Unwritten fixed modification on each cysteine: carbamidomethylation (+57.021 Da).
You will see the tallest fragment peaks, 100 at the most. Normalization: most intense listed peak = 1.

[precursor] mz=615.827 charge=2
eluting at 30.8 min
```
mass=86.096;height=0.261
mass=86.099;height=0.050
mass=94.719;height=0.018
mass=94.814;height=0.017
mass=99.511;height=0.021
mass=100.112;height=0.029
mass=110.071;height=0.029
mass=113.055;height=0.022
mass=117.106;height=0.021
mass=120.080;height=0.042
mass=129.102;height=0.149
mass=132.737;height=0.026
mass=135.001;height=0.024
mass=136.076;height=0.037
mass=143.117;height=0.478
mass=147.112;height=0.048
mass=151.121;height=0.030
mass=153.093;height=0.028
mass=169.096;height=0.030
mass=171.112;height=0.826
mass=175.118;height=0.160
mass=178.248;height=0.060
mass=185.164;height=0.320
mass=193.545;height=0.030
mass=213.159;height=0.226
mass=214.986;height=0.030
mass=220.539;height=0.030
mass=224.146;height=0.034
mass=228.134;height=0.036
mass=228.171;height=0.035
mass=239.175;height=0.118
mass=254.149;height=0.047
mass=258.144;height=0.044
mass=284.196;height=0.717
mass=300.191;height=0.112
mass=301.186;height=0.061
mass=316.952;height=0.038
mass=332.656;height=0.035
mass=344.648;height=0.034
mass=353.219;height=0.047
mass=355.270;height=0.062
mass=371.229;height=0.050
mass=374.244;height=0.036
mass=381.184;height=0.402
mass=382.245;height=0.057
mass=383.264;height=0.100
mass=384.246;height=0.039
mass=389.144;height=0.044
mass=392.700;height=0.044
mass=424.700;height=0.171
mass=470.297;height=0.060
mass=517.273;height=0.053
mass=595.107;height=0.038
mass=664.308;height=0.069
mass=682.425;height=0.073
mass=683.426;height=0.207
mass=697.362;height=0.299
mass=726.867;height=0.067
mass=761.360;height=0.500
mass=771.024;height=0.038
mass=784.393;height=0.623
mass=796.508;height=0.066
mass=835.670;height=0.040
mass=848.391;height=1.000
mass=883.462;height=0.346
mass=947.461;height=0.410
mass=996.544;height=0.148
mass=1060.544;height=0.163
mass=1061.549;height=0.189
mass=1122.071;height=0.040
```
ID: AVLVSPM(ox)QVDR [99%]
Chemical formula: C52H91N15O17S
Calculated monoisotopic mass: 1229.6438 Da
Bond coverage: 7 of 10
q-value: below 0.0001
Precursor neutral mass: 1229.639 Da
Order taken from the database: A1-V2, Q8-D10
Annotation: y7 at 848.391; b2 at 171.112; b3 at 284.196; y7-CH4SO at 784.393; y6 at 761.360; a2 at 143.117; y8 at 947.461; y6++ at 381.184; y8-CH4SO at 883.462; internal VL-CO at 185.164; y6-CH4SO at 697.362; Imm-L/I at 86.096; internal VL at 213.159; y9 M+1 at 1061.549; y7++ at 424.700; y9 at 1060.544; y1 at 175.118; y9-CH4SO at 996.544; internal LVS at 300.191; b4 at 383.264; y5 at 664.308; a4 at 355.270; b5 at 470.297; y4 at 517.273; y7-CH4SO++ at 392.700; internal QV at 228.134; y5++ at 332.656

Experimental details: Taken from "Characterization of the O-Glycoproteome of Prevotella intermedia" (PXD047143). Derived from Prevotella intermedia ATCC 25611 = DSM 20706. Experimental condition: strain: ATCC 25611. The digesting enzyme was trypsin. Recorded on Orbitrap Fusion Lumos.